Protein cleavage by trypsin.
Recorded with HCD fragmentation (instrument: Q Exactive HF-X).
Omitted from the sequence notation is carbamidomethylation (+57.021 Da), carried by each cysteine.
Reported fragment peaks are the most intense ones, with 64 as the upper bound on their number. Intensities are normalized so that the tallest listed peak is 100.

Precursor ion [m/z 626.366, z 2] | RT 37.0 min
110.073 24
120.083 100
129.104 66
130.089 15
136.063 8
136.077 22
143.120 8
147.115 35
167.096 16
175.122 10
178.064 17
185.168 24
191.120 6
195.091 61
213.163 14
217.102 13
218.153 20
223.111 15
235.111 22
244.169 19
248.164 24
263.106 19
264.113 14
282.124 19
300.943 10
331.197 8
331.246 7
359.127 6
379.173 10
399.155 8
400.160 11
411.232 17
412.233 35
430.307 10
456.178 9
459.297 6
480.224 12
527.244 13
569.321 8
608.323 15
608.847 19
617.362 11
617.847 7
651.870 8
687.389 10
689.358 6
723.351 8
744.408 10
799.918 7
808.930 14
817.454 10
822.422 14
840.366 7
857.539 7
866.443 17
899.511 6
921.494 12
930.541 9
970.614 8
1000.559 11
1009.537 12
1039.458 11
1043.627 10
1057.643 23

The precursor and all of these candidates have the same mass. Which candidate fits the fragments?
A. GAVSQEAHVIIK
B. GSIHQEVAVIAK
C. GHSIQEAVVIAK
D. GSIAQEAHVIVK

C
Matched b and y ions stand at 1 for A, 5 for B, 9 for C and 1 for D.

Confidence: secure, 99%
Peak annotations: 129.104 y1-H2O+, 195.091 b2+, 147.115 y1+, 110.073 imm(H), 1057.643 y10+, 218.153 y2+, 282.124 b3+, 167.096 a2+, 130.089 y1-NH3+, 822.422 b8+, 264.113 b3-H2O+, 921.494 b9+, 617.362 p-H2O++, 430.307 y4+, 723.351 b7+, 970.614 y9+, 617.847 p-NH3++
Likely also present: FDENACVIIKDDKSPK, 3+, precursor 626.99. Ions: 244.169 y2+, 263.106 b2+, 459.297 y4+, 689.358 y6+, 817.454 y7+, 930.541 y8+, 1043.627 y9+